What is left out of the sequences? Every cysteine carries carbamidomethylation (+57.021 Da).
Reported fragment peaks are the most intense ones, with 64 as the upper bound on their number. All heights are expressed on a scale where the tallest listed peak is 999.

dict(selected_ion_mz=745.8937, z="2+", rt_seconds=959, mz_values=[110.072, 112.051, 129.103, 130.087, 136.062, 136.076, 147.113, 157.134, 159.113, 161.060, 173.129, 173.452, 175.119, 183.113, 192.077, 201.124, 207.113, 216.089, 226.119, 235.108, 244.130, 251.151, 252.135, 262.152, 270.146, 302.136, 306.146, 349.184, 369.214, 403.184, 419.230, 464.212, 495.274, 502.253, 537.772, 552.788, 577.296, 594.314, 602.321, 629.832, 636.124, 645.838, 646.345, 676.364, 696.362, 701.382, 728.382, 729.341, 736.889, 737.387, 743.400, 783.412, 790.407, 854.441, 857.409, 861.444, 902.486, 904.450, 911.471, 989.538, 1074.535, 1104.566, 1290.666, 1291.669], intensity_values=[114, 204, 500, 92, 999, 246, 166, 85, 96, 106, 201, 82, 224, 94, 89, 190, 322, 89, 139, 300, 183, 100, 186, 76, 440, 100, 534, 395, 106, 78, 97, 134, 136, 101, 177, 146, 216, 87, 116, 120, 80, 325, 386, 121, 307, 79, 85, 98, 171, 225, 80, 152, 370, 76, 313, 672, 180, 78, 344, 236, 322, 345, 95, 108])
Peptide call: VTSVDKANVIDSSR
Estimated probability: 75%
Other contenders: VTSVDKANVLDSSR, 20%
Leucine and isoleucine cannot be told apart here.
Observed mass: 1489.773 Da
Ion assignments, assuming the first: y(1) +R 175.12, y(2) +S 262.15, y(3) +S 349.18, y(4) +D 464.21, y(5) +I 577.30, y(6) +V 676.36, y(7) +N 790.41, y(8) +A 861.44, y(9) +K 989.54, y(9) 2+ 495.27, y(10) +D 1104.57, y(10) 2+ 552.79, y(11) 2+ +V 602.32, y(12) +S 1290.67, y(12) 2+ 645.84, y(13) 2+ +T 696.36, b(2) +VT 201.12, b(5) +SVD 502.25, b(7) +KA 701.38, b(2)-H2O 183.11, b(3)-H2O 270.15, b(4)-H2O 369.21, a(2) 173.13, parent-H2O 2+ 736.89, parent-NH3 2+ 737.39, int(DK) 244.13, int(SVD) 302.14, int(TSVD) 403.18, y(12) 2+ 13C 646.35, y(12) 13C 1291.67

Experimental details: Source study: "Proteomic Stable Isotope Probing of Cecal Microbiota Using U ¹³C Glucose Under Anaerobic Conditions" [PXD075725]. Sample conditions: organism: mouse cecal microbiota; treatment: 100% U-13C glucose labelling; medium: deoxygenated M9 medium with 0.3 g/L sodium thioglycolate; setting: anaerobic incubation. Enzyme used for proteolysis: trypsin. For these measurements the instrument was Orbitrap Fusion Lumos and fragmentation was done by HCD.